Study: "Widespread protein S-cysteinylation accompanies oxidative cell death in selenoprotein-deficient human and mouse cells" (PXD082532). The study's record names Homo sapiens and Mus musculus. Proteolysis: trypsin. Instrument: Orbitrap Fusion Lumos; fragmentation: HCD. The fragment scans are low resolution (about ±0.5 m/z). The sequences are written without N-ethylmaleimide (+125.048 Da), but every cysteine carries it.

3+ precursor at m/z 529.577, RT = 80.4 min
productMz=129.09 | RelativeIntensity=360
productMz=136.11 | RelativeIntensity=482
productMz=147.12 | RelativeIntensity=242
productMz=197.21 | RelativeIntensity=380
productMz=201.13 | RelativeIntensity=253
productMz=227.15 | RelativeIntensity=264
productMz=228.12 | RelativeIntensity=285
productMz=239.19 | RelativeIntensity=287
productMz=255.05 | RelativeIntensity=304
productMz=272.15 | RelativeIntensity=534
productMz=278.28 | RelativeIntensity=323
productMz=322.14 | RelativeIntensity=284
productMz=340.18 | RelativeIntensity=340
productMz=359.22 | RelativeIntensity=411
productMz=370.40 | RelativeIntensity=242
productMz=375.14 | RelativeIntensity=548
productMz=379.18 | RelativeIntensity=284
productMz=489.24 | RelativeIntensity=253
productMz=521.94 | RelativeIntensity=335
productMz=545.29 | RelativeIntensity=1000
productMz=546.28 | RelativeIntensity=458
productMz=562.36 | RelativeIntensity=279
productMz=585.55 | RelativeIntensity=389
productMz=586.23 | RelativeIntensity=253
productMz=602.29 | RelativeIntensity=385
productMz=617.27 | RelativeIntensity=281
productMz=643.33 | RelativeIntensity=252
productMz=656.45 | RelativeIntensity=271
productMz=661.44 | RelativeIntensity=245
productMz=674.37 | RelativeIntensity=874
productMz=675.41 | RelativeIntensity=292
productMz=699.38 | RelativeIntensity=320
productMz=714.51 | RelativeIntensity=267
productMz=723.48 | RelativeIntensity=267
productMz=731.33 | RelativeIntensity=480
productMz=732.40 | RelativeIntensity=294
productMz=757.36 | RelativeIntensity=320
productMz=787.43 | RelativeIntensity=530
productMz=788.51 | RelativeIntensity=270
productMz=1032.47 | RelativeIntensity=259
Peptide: (ac)-VFEHDSVELNCK (85%)
Share of listed intensity explained: 32%
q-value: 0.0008
Protein: S-formylglutathione hydrolase (ESD, P10768)
Residues: 18-29
Species: Homo sapiens
Measured neutral mass: 1585.709 Da
Ions assigned:
mz,ion
129.09,y1-18
147.12,y1
278.28,b4^2+
370.40,b6-18^2+
375.14,y2
379.18,b6^2+
489.24,y3
585.55,y9^2+
602.29,y4
723.48,y11^2+
731.33,y5
732.40,y5 isotope
757.36,b6
1032.47,y8